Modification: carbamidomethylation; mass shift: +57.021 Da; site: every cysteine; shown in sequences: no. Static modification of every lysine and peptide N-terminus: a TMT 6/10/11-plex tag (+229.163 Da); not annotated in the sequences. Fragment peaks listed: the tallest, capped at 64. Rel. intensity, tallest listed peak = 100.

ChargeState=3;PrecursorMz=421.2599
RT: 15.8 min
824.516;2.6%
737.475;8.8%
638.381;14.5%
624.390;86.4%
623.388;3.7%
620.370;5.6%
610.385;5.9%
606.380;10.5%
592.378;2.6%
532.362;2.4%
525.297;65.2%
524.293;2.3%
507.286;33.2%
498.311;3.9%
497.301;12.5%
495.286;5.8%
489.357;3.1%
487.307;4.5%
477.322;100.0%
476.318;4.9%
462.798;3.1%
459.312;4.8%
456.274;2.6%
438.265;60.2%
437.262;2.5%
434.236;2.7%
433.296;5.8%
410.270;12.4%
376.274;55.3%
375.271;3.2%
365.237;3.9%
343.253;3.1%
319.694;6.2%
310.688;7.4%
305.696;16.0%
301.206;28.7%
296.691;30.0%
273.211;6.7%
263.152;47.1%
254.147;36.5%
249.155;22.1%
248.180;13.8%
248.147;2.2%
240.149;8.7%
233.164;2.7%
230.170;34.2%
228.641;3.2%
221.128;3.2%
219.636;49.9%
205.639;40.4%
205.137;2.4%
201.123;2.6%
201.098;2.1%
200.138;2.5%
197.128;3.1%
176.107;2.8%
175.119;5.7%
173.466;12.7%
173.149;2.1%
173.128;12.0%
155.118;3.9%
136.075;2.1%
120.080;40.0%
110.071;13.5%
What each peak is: 376.27 -> y(1) | 477.32 -> y(2) | 624.39 -> y(3) | 737.48 -> y(4) | 301.21 -> b(1) | 438.27 -> b(2) | 219.64 -> b(2)^2 | 525.30 -> b(3) | 263.15 -> b(3)^2 | 638.38 -> b(4) | 319.69 -> b(4)^2 | 459.31 -> y(2)-H2O | 606.38 -> y(3)-H2O | 507.29 -> b(3)-H2O | 254.15 -> b(3)-H2O^2 | 620.37 -> b(4)-H2O | 310.69 -> b(4)-H2O^2 | 273.21 -> a(1) | 410.27 -> a(2) | 497.30 -> a(3) | 610.39 -> a(4) | 173.13 -> int. SL-CO | 201.12 -> int. SL | 110.07 -> imm H | 120.08 -> imm F | 230.17 -> intact tag
Peptide call: AHSLFTK
Assignment confidence: almost certain
Modified residues: only the fixed ones
Formula: C53[13C]8H98N12[15N]2O14
Monoisotopic mass: 1260.7596 Da
Error: -1.4 ppm
Matched intensity: 76%
Precursor neutral mass: 1260.758 Da
Residues whose order the peaks leave open: none

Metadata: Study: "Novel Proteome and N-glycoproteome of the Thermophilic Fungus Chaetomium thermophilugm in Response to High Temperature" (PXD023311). The sample was sourced from Thermochaetoides thermophila. The sample: strain: CGMCC 3.17990; material: mycelium; medium: CCM medium; time: 3 days growth; temperature: 30, 50 and 55 °C mixed in one TMT set; fraction: 8. The proteins had been digested by trypsin. Instrument: Q Exactive Plus, HCD.